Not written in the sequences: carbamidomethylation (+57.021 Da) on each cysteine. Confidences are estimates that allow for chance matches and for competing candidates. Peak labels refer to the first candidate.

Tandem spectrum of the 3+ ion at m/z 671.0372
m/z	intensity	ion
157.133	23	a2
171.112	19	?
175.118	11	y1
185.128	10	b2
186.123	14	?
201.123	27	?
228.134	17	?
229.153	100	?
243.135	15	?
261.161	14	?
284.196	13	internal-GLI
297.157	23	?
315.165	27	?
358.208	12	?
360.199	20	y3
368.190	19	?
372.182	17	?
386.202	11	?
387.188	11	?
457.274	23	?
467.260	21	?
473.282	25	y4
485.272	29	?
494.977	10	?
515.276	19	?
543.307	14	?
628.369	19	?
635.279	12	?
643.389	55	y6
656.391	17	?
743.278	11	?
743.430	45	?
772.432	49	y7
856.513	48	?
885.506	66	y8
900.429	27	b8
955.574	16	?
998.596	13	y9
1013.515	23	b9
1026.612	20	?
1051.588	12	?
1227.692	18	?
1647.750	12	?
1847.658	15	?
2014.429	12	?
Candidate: ALEDELTQLILEGLINAR 99%
PTMs: none
Formula: C88H151N23O30
Mass error: -4.9 ppm
Intensity explained: 32%
Cleavages seen: 9 of 17
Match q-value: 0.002
Observed mass: 2010.090 Da
Cleavage: one end was not made by the enzyme
Stretches of unproven order: A1-L2, E3-Q8, G13-L14, N16-A17

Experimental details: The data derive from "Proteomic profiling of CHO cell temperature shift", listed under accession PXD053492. Derived from Cricetulus griseus. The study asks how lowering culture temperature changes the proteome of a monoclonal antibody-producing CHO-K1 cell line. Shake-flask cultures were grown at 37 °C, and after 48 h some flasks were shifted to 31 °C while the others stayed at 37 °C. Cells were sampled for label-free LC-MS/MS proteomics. The sample: strain: CHO-K1 (monoclonal antibody producing); material: cells; medium: SFM-II; treatment: temperature shift to 31 °C. Digestion: trypsin. Fragmentation: HCD; instrument: Orbitrap Eclipse.